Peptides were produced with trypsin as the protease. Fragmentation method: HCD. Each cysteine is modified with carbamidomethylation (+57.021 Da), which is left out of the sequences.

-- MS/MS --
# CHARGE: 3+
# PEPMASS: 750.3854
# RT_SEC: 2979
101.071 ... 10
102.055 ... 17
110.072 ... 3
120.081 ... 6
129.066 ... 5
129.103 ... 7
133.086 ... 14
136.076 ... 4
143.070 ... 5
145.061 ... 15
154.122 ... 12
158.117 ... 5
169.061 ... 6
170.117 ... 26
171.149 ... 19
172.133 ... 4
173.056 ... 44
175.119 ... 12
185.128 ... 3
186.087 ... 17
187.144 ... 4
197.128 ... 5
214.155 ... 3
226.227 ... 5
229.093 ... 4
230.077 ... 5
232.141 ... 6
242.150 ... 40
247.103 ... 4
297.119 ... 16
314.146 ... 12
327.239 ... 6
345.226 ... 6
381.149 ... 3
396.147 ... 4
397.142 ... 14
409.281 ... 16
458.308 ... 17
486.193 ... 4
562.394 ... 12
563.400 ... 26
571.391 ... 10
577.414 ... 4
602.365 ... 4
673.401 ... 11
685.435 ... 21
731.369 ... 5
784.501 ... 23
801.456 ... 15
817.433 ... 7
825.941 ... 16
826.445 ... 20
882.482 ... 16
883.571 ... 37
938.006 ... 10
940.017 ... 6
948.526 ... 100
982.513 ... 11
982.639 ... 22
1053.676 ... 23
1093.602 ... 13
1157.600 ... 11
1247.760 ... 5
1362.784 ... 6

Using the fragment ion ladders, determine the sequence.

The precursor ion (m/z 750.3854, charge 3+) has a neutral mass of 2248.134 Da.

Start at 19.018 (water plus a proton) and follow the y series from the C-terminus:
y1 175.119: +156.101 = R
y2 232.141: +57.022 = G
y3 345.226: +113.085 = L/I
y4 458.308: +113.082 = L/I
y5 571.391: +113.083 = L/I
y6 685.435: +114.044 = N
y7 784.501: +99.066 = V
y8 883.571: +99.070 = V
y9 982.639: +99.068 = V
y10 1053.676: +71.037 = A
y12 1247.760: +194.084 = a mass that would fit G + H
y13 1362.784: +115.024 = D
Last y ion to whole peptide (MH+): 886.36 = a gap, left open

Series: b; read from: N-terminus; start: a proton (1.007):
b ion 173.056: +172.049 = a mass that would fit D + G
b ion 230.077: +57.021 = G
b ion 486.193: +256.116 = maybe Q + Q

Between the cleavages of b 486.193 and y 1362.784, by the precursor mass: 401.17 = a gap, left open

From these steps alone: {172.049}G{256.116}{401.17}D{194.084}AVVVNLLLGR. Each L may be isoleucine.

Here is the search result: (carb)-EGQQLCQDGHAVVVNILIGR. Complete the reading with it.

- (carb)-E: calculated 172.048, observed 172.049
- QQ: calculated 256.117, observed 256.116
- LC(cam)Q: calculated 401.173, observed 401.17
- GH: calculated 194.080, observed 194.084
The peptide's calculated mass is 2248.138 Da.

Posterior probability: 0.85
Fragment annotation:
101.071,Imm-Q
102.055,Imm-E
110.072,Imm-H
145.061,a1
173.056,b1
175.119,y1
230.077,b2
232.141,y2
314.146,internal GQQ
345.226,y3
381.149,internal DGHA
458.308,y4
486.193,b4
571.391,y5
685.435,y6
784.501,y7
817.433,y15-NH3 2+
825.941,y15 2+
826.445,y15 2+ iso1
882.482,y16 2+
883.571,y8
938.006,y17-NH3 2+
982.639,y9
1053.676,y10
1247.760,y12
1362.784,y13